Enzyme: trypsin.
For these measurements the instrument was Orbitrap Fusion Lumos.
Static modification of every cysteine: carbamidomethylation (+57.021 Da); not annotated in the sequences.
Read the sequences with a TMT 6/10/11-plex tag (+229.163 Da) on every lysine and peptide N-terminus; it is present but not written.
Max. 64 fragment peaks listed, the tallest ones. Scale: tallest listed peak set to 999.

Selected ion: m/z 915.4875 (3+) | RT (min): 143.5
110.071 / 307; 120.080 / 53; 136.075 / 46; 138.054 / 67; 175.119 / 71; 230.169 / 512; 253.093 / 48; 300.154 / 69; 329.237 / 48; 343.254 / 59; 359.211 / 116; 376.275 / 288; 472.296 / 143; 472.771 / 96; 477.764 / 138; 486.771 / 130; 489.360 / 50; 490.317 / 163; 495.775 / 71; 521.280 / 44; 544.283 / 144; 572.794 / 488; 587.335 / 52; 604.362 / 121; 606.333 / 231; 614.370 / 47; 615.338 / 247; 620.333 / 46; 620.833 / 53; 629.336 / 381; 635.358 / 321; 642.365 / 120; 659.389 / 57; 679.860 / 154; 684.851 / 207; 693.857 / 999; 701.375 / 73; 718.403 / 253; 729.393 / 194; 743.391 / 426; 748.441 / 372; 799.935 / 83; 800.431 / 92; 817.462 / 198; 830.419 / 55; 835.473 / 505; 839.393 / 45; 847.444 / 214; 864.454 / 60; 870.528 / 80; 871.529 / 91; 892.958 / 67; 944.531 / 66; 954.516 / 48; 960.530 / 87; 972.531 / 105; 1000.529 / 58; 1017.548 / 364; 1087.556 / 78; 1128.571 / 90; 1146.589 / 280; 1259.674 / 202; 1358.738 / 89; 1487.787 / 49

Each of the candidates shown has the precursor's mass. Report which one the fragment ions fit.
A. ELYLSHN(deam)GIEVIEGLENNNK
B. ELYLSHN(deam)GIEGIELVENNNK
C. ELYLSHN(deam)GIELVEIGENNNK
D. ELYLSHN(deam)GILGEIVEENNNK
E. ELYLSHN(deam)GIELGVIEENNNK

A. Count of matched b and y ions: 27 for A, 19 for B, 23 for C, 17 for D and 19 for E.

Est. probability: 99%
Peak annotations: {"imm(H)": 110.07, "imm(Y)": 136.08, "whole tag": 230.17, "int(HN(deam))": 253.09, "int(GIE)": 300.15, "b1": 359.21, "y1": 376.28, "b2": 472.30, "b6-H2O^2": 477.76, "b6^2": 486.77, "y2": 490.32, "b7^2": 544.28, "b8^2": 572.79, "y3-NH3": 587.34, "y3": 604.36, "b9-H2O^2": 620.33, "b9-H2O^2 isotope": 620.83, "b9^2": 629.34, "b3": 635.36, "b10-H2O^2": 684.85, "b10^2": 693.86, "y4-NH3": 701.38, "y4": 718.40, "b11^2": 743.39, "b4": 748.44, "b12^2": 799.94, "b12^2 isotope": 800.43, "b5-H2O": 817.46, "y5-NH3": 830.42, "b5": 835.47, "y5": 847.44, "b13^2": 864.45, "b14^2": 892.96, "a6": 944.53, "b6-H2O": 954.52, "y6": 960.53, "b6": 972.53, "y7-NH3": 1000.53, "y7": 1017.55, "b7": 1087.56, "y8-H2O": 1128.57, "y8": 1146.59, "y9": 1259.67, "y10": 1358.74, "y11": 1487.79}